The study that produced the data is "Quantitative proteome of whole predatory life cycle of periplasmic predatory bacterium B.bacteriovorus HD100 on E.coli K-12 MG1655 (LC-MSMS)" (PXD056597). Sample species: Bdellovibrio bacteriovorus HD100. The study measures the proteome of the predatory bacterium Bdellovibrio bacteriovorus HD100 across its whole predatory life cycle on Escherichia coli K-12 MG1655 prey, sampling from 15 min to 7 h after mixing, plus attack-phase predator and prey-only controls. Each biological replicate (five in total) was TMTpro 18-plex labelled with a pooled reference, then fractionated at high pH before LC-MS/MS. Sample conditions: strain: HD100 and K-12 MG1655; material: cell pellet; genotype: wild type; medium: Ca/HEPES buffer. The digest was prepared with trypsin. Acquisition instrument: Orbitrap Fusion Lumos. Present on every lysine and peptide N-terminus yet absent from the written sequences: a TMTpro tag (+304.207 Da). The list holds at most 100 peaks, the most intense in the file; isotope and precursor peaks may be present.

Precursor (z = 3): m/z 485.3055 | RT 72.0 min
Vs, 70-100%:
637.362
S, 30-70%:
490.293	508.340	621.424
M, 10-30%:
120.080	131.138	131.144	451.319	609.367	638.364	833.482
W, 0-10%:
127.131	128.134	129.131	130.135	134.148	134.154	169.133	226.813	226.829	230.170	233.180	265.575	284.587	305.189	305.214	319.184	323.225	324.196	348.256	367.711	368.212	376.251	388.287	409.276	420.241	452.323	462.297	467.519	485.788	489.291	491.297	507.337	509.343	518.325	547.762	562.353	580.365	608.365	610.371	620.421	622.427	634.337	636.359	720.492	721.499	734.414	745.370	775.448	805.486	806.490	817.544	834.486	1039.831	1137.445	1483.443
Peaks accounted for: y1 at 451.319, y2 at 508.340, y3 at 621.424, y4 at 720.492, y5 at 817.544, y5++ at 409.276, b1 at 376.251, b2 at 490.293, b3 at 637.362, b4 at 734.414, b5 at 833.482, a1 at 348.256, a2 at 462.297, a3 at 609.367, a5 at 805.486, imm. F at 120.080, tag ion at 305.214, tag reporter at 127.131, tag reporter at 128.134, tag reporter at 129.131, tag reporter at 130.135, tag reporter at 131.138, tag reporter at 131.144, tag reporter at 134.148, tag reporter at 134.154, y1 isotope at 452.323, b2 isotope at 491.297, y2 isotope at 509.343, a3 isotope at 610.371, y3 isotope at 622.427, b3 isotope at 638.364, y4 isotope at 721.499, a5 isotope at 806.490, b5 isotope at 834.486
Candidate peptides:
#1 ANFPVLGK (very high, 99%)
Modified residues: only the fixed ones; Formula: C56[13C]14H114N12[15N]4O16; Mass error: -0.2 ppm; Intensity explained: 89%; Cleavages seen: 7 of 7; Protein's organism: Bdellovibrio bacteriovorus